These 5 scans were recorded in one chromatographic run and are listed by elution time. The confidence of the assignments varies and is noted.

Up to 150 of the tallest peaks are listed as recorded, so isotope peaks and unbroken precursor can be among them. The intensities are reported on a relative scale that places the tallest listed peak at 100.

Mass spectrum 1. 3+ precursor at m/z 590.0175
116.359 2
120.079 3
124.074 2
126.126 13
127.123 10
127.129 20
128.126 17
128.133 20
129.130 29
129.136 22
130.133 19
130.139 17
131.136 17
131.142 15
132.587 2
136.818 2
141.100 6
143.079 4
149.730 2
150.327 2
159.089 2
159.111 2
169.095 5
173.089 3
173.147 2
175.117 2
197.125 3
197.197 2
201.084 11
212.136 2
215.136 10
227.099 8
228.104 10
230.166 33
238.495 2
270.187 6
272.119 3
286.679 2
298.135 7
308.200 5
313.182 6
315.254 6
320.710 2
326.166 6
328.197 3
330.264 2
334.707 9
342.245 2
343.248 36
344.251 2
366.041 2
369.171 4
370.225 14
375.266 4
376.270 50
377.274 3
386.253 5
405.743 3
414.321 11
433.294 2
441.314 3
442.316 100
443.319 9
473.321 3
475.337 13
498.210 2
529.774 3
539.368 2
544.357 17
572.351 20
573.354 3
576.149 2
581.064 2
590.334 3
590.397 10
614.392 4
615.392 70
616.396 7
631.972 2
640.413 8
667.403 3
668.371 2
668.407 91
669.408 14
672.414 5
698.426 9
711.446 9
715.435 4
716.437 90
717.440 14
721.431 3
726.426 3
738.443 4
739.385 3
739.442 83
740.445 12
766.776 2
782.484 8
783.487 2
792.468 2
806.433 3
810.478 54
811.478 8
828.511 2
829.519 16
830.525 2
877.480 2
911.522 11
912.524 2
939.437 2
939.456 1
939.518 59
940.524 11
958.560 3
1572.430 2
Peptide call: [+229.1629]-LVPEAAEITAS[-18.0106]VK[+229.1629] 90%
Elemental formula: C75[13C]8H140N16[15N]2O23 | Calculated monoisotopic mass: 1767.0548 Da | Intensity explained: 86% | Taxon: Mus musculus | Observed mass: 1767.031 Da | Residues the ladder does not order: none
Labelled peaks: [(376.27, "y1"), (475.34, "y2"), (544.36, "y3"), (615.39, "y4"), (308.20, "y4^2"), (716.44, "y5"), (829.52, "y6"), (958.56, "y7"), (343.25, "b1"), (442.32, "b2"), (539.37, "b3"), (668.41, "b4"), (739.44, "b5"), (810.48, "b6"), (939.52, "b7"), (698.43, "y5-H2O"), (721.43, "b5-H2O"), (792.47, "b6-H2O"), (315.25, "a1"), (414.32, "a2"), (640.41, "a4"), (711.45, "a5"), (782.48, "a6"), (911.52, "a7"), (141.10, "S[-18.0106]V-CO internal"), (143.08, "AA internal"), (169.10, "S[-18.0106]V internal"), (173.09, "TA internal"), (197.13, "VP internal"), (201.08, "EA internal"), (215.14, "IT internal"), (227.10, "PE internal"), (272.12, "EAA internal"), (298.14, "PEA internal"), (326.17, "VPE internal"), (369.17, "PEAA internal"), (498.21, "PEAAE internal"), (230.17, "whole tag"), (126.13, "tag reporter"), (127.12, "tag reporter"), (127.13, "tag reporter"), (128.13, "tag reporter"), (128.13, "tag reporter"), (129.13, "tag reporter"), (129.14, "tag reporter"), (130.13, "tag reporter"), (130.14, "tag reporter"), (131.14, "tag reporter"), (131.14, "tag reporter"), (344.25, "b1 M+1"), (377.27, "y1 M+1"), (443.32, "b2 M+1"), (616.40, "y4 M+1"), (669.41, "b4 M+1"), (717.44, "y5 M+1"), (740.45, "b5 M+1"), (783.49, "a6 M+1"), (811.48, "b6 M+1"), (830.53, "y6 M+1"), (912.52, "a7 M+1"), (940.52, "b7 M+1")]

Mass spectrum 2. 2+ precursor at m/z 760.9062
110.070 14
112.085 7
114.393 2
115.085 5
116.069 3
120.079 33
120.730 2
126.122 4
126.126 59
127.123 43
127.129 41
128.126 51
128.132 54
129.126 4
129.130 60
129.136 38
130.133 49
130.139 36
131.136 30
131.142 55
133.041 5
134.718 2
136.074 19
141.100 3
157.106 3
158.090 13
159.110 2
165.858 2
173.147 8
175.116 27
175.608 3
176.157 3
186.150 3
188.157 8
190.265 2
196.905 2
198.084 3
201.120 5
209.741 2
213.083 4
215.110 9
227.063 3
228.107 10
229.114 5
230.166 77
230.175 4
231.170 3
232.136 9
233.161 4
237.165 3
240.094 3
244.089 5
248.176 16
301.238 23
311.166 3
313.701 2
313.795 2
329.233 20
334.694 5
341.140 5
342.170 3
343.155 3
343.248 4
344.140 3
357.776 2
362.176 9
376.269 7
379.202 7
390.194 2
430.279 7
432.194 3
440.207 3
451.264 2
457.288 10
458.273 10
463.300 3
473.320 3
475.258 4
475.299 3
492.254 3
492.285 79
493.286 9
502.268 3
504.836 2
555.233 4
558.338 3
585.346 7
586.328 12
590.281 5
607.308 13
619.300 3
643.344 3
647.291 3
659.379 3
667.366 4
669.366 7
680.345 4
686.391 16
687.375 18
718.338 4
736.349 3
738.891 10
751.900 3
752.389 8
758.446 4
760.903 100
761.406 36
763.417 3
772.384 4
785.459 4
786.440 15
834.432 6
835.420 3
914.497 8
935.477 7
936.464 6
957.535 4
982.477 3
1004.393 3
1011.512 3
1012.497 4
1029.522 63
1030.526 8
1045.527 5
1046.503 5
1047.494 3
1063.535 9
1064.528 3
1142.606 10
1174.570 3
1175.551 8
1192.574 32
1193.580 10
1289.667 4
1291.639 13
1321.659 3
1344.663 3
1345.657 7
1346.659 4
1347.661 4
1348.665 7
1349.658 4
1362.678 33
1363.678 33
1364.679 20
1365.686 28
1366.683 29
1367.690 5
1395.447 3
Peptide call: [+229.1629]-VQ[+0.9840]QTVQDLFGR 98%
Elemental formula: C64[13C]4H110N17[15N]O21 | Calculated monoisotopic mass: 1519.8197 Da | Intensity explained: 72% | Taxon: Mus musculus | Observed mass: 1519.798 Da | Residues the ladder does not order: none
Labelled peaks: [(175.12, "y1"), (232.14, "y2"), (379.20, "y3"), (492.29, "y4"), (607.31, "y5"), (834.43, "y7"), (935.48, "y8"), (1063.54, "y9"), (1192.57, "y10"), (329.23, "b1"), (458.27, "b2"), (586.33, "b3"), (687.38, "b4"), (786.44, "b5"), (914.50, "b6"), (1029.52, "b7"), (1142.61, "b8"), (1289.67, "b9"), (157.11, "y1-H2O"), (158.09, "y1-NH3"), (215.11, "y2-NH3"), (362.18, "y3-NH3"), (475.26, "y4-NH3"), (590.28, "y5-NH3"), (718.34, "y6-NH3"), (1045.53, "y9-H2O"), (1046.50, "y9-NH3"), (1174.57, "y10-H2O"), (1175.55, "y10-NH3"), (669.37, "b4-H2O"), (1011.51, "b7-H2O"), (1012.50, "b7-NH3"), (301.24, "a1"), (430.28, "a2"), (558.34, "a3"), (659.38, "a4"), (758.45, "a5"), (751.90, "precursor-H2O^2"), (752.39, "precursor-NH3^2"), (760.90, "precursor^2"), (201.12, "TV internal"), (229.11, "DL internal"), (244.09, "QD internal"), (343.16, "VQD internal"), (112.09, "imm R-NH3"), (120.08, "imm F"), (230.17, "whole tag"), (126.12, "tag reporter"), (126.13, "tag reporter"), (127.12, "tag reporter"), (127.13, "tag reporter"), (128.13, "tag reporter"), (128.13, "tag reporter"), (129.13, "tag reporter"), (129.13, "tag reporter"), (129.14, "tag reporter"), (130.13, "tag reporter"), (130.14, "tag reporter"), (131.14, "tag reporter"), (131.14, "tag reporter"), (231.17, "whole tag M+1"), (493.29, "y4 M+1"), (761.41, "precursor^2 M+1"), (1030.53, "b7 M+1"), (1193.58, "y10 M+1")]

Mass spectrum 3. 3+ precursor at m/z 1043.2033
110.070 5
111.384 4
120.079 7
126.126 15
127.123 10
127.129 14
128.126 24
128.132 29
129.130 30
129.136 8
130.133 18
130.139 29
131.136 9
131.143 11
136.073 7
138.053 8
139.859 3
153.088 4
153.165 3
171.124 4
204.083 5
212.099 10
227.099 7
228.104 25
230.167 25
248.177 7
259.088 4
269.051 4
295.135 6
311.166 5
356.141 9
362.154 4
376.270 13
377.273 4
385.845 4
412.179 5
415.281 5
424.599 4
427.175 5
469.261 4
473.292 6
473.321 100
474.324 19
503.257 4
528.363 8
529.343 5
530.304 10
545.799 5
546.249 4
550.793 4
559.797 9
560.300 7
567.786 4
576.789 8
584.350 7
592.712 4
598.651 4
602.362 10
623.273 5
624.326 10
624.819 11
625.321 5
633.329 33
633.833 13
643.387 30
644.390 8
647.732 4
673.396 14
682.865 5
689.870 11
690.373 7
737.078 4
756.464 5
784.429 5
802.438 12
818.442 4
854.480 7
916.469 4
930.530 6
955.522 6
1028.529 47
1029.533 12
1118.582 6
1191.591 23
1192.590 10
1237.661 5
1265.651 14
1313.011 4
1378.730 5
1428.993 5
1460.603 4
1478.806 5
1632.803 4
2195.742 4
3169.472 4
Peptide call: LGK[+229.1629]DPNTYFIVGTAMVYPEEAEPK[+229.1629] 99%
Elemental formula: C138[13C]8H225N29[15N]2O42S | Calculated monoisotopic mass: 3126.6353 Da | Intensity explained: 80% | Taxon: Mus musculus | Observed mass: 3126.588 Da | Residues the ladder does not order: L1-K3, P5-N6, V11-T13, A14-V16, P18-E19
Labelled peaks: [(376.27, "y1"), (473.32, "y2"), (602.36, "y3"), (673.40, "y4"), (802.44, "y5"), (1028.53, "y7"), (1191.59, "y8"), (528.36, "b3"), (643.39, "b4"), (854.48, "b6"), (955.52, "b7"), (1118.58, "b8"), (559.80, "b8^2"), (1265.65, "b9"), (633.33, "b9^2"), (1378.73, "b10"), (689.87, "b10^2"), (818.44, "b13^2"), (584.35, "y3-H2O"), (784.43, "y5-H2O"), (469.26, "b7-H2O^2"), (550.79, "b8-H2O^2"), (624.33, "b9-H2O^2"), (624.82, "b9-NH3^2"), (1237.66, "a9"), (212.10, "PN internal"), (227.10, "PE internal"), (259.09, "EE internal"), (356.14, "PEE internal"), (412.18, "TYF internal"), (415.28, "GK[+229.1629] internal"), (427.18, "PEEA internal"), (530.30, "GK[+229.1629]D internal"), (623.27, "PNTYF internal"), (120.08, "imm F"), (136.07, "imm Y"), (230.17, "whole tag"), (126.13, "tag reporter"), (127.12, "tag reporter"), (127.13, "tag reporter"), (128.13, "tag reporter"), (128.13, "tag reporter"), (129.13, "tag reporter"), (129.14, "tag reporter"), (130.13, "tag reporter"), (130.14, "tag reporter"), (131.14, "tag reporter"), (131.14, "tag reporter"), (377.27, "y1 M+1"), (474.32, "y2 M+1"), (560.30, "b8^2 M+1"), (625.32, "b9-NH3^2 M+1"), (633.83, "b9^2 M+1"), (644.39, "b4 M+1"), (690.37, "b10^2 M+1"), (1029.53, "y7 M+1"), (1192.59, "y8 M+1")]

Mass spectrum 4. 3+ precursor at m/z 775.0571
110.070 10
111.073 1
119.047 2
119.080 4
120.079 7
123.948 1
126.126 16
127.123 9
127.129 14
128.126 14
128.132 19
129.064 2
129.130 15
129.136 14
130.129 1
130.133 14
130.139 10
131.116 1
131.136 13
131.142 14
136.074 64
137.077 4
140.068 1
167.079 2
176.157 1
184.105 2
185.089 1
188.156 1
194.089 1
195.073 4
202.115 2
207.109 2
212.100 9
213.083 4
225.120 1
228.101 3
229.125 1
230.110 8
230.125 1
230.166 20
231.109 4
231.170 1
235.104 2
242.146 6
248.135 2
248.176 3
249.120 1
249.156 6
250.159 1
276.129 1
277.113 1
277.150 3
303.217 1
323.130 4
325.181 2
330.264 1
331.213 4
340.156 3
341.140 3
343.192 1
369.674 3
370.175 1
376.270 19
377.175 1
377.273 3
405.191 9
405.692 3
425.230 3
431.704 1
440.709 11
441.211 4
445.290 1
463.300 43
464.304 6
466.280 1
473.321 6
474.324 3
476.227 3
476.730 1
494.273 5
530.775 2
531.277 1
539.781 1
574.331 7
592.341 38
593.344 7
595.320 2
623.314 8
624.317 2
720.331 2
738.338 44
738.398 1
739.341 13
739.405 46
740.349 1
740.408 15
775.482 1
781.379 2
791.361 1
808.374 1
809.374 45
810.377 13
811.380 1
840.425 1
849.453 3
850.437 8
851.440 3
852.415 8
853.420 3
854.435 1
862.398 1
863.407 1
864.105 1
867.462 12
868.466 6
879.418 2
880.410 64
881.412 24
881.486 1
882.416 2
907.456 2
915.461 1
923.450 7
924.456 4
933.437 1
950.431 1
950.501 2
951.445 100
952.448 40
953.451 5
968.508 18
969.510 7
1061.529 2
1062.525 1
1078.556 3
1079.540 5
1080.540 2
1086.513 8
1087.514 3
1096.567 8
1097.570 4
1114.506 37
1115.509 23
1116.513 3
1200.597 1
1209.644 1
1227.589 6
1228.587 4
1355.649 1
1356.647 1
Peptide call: [+229.1629]-TYEDAAAYIQTQFESK[+229.1629] 99%
Elemental formula: C99[13C]8H161N21[15N]2O34 | Calculated monoisotopic mass: 2322.1785 Da | Intensity explained: 89% | Taxon: Mus musculus | Observed mass: 2322.149 Da | Residues the ladder does not order: none
Labelled peaks: [(376.27, "y1"), (463.30, "y2"), (592.34, "y3"), (739.41, "y4"), (867.46, "y5"), (968.51, "y6"), (1096.57, "y7"), (1209.64, "y8"), (331.21, "b1"), (494.27, "b2"), (623.31, "b3"), (738.34, "b4"), (809.37, "b5"), (880.41, "b6"), (951.45, "b7"), (1114.51, "b8"), (1227.59, "b9"), (1355.65, "b10"), (445.29, "y2-H2O"), (574.33, "y3-H2O"), (849.45, "y5-H2O"), (850.44, "y5-NH3"), (425.23, "y5-H2O^2"), (950.50, "y6-H2O"), (1078.56, "y7-H2O"), (1079.54, "y7-NH3"), (539.78, "y7-H2O^2"), (720.33, "b4-H2O"), (791.36, "b5-H2O"), (862.40, "b6-H2O"), (303.22, "a1"), (466.28, "a2"), (595.32, "a3"), (781.38, "a5"), (852.42, "a6"), (923.45, "a7"), (1086.51, "a8"), (202.12, "QT-CO internal"), (207.11, "AY-CO internal"), (212.10, "QT-H2O internal"), (230.11, "QT internal"), (235.10, "AY internal"), (242.15, "IQ internal"), (248.14, "QF-CO internal"), (249.12, "FE-CO internal"), (249.16, "YI-CO internal"), (276.13, "QF internal"), (277.11, "FE internal"), (277.15, "YI internal"), (325.18, "IQT-H2O internal"), (343.19, "IQT internal"), (377.18, "TQF internal"), (120.08, "imm F"), (136.07, "imm Y"), (230.17, "whole tag"), (126.13, "tag reporter"), (127.12, "tag reporter"), (127.13, "tag reporter"), (128.13, "tag reporter"), (128.13, "tag reporter"), (129.13, "tag reporter"), (129.14, "tag reporter"), (130.13, "tag reporter"), (130.13, "tag reporter"), (130.14, "tag reporter"), (131.14, "tag reporter"), (131.14, "tag reporter"), (137.08, "imm Y M+1"), (231.17, "whole tag M+1"), (250.16, "YI-CO internal M+1"), (377.27, "y1 M+1"), (464.30, "y2 M+1"), (593.34, "y3 M+1"), (624.32, "b3 M+1"), (739.34, "b4 M+1"), (740.35, "b4 M+2"), (740.41, "y4 M+1"), (810.38, "b5 M+1"), (811.38, "b5 M+2"), (851.44, "y5-NH3 M+1"), (853.42, "a6 M+1"), (863.41, "b6-H2O M+1"), (868.47, "y5 M+1"), (881.41, "b6 M+1"), (882.42, "b6 M+2"), (924.46, "a7 M+1"), (952.45, "b7 M+1"), (953.45, "b7 M+2"), (969.51, "y6 M+1"), (1080.54, "y7-NH3 M+1"), (1087.51, "a8 M+1"), (1097.57, "y7 M+1"), (1115.51, "b8 M+1"), (1116.51, "b8 M+2"), (1228.59, "b9 M+1"), (1356.65, "b10 M+1")]

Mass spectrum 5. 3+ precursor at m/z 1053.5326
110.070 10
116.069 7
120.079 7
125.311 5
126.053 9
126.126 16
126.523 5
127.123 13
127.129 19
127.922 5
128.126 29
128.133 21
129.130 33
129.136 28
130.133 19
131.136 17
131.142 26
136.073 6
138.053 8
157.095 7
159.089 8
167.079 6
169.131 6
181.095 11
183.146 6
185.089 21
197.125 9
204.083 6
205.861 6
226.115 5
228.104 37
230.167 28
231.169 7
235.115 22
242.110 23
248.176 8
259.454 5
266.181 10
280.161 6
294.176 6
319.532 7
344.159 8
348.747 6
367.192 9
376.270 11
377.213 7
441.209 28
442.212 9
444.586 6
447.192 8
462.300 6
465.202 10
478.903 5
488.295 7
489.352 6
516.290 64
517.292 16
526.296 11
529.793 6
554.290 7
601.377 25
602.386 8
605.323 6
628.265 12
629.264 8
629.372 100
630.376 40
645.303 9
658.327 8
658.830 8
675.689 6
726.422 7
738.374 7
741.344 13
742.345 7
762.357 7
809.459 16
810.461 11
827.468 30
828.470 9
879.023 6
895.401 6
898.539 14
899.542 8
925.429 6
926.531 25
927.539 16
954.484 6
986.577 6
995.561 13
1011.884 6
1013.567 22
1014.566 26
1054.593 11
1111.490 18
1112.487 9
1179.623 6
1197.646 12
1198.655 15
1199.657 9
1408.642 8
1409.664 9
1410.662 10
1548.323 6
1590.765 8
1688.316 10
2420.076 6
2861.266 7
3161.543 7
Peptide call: [+229.1629]-GTQLPTVSPSPPVM[+15.9949]IPTVPHTEYIEGS[-18.0106]P 35% / something unlisted 65%
Observed mass: 3157.576 Da
Labelled peaks: [(116.07, "y1"), (185.09, "y2"), (242.11, "y3"), (1111.49, "y10"), (1408.64, "y13"), (516.29, "b3"), (629.37, "b4"), (726.42, "b5"), (827.47, "b6"), (926.53, "b7"), (1013.57, "b8"), (1197.65, "b10"), (167.08, "y2-H2O"), (809.46, "b6-H2O"), (995.56, "b8-H2O"), (488.30, "a3"), (601.38, "a4"), (898.54, "a7"), (294.18, "PPV internal"), (344.16, "PVM[+15.9949] internal"), (441.21, "PPVM[+15.9949] internal"), (465.20, "PHTE internal"), (554.29, "PPVM[+15.9949]I internal"), (628.27, "PHTEY internal"), (741.34, "PHTEYI internal"), (110.07, "imm H"), (136.07, "imm Y"), (230.17, "whole tag"), (126.13, "tag reporter"), (127.12, "tag reporter"), (127.13, "tag reporter"), (128.13, "tag reporter"), (128.13, "tag reporter"), (129.13, "tag reporter"), (129.14, "tag reporter"), (130.13, "tag reporter"), (131.14, "tag reporter"), (131.14, "tag reporter"), (231.17, "whole tag M+1"), (442.21, "PPVM[+15.9949] internal M+1"), (517.29, "b3 M+1"), (602.39, "a4 M+1"), (629.26, "PHTEY internal M+1"), (630.38, "b4 M+1"), (742.35, "PHTEYI internal M+1"), (810.46, "b6-H2O M+1"), (828.47, "b6 M+1"), (899.54, "a7 M+1"), (927.54, "b7 M+1"), (1014.57, "b8 M+1"), (1112.49, "y10 M+1"), (1198.66, "b10 M+1"), (1199.66, "b10 M+2")]

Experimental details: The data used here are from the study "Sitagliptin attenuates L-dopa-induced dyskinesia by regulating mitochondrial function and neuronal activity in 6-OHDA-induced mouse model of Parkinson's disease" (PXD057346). Sampled organism(s): Mus musculus. Proteins were cut into peptides with trypsin. The peptide ions were fragmented by HCD; the mass spectrometer was Orbitrap Exploris 240.